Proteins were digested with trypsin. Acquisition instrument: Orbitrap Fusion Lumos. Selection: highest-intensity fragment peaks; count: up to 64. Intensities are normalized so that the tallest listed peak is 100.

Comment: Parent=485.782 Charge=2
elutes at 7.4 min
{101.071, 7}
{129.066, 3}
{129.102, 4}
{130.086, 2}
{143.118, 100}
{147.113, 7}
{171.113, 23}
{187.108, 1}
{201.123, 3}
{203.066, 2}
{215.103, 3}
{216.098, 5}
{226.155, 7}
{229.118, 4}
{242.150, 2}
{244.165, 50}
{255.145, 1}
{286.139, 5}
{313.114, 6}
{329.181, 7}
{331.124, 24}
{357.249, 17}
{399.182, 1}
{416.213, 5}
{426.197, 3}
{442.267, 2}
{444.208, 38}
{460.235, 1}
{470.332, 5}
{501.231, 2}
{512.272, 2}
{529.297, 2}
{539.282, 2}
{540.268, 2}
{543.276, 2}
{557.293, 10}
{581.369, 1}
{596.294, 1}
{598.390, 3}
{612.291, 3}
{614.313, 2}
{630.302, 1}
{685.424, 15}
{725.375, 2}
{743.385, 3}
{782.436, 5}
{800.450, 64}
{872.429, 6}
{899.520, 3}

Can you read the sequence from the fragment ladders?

At charge 2+, a precursor m/z of 485.782 gives a neutral mass of 969.549 Da.

y series from the C-terminal end, starting value H2O + H+ (19.018):
y1 147.113: +128.095 = K
y2 244.165: +97.052 = P
y3 357.249: +113.084 = L/I
y4 470.332: +113.083 = L/I
y5 598.390: +128.058 = Q
y6 685.424: +87.034 = S
y7 800.450: +115.026 = D
y8 899.520: +99.070 = V
Taking the last y ion from MH+ leaves 71.04 = A

Start at 1.007 (a proton) and follow the b series from the N-terminus:
b2 171.113: +170.106 = a gap consistent with A + V, or G + L/I
b3 286.139: +115.026 = D
b5 501.231: +215.092 = a gap consistent with N + T, or Q + S
b6 614.313: +113.082 = L/I
Gap between the last b ion and the whole peptide (MH+, less water): 338.23 = a gap of unknown composition

Matched peptide: AVDSQILPK. Calculated mass: 969.549 Da. Telling L from I takes more than these masses.

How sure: 0.99
Labelled peaks: 147.113 (y1); 244.165 (y2); 357.249 (y3); 470.332 (y4); 598.390 (y5); 685.424 (y6); 800.450 (y7); 899.520 (y8); 171.113 (b2); 286.139 (b3); 501.231 (b5); 614.313 (b6); 129.102 (y1-H2O); 130.086 (y1-NH3); 226.155 (y2-H2O); 581.369 (y5-NH3); 782.436 (y7-H2O); 143.118 (a2); 187.108 (internal VD-CO); 203.066 (internal DS); 215.103 (internal VD); 216.098 (internal SQ); 242.150 (internal QI); 313.114 (internal DSQ-H2O); 329.181 (internal SQI); 331.124 (internal DSQ); 442.267 (internal SQIL); 444.208 (internal DSQI); 101.071 (Q immonium)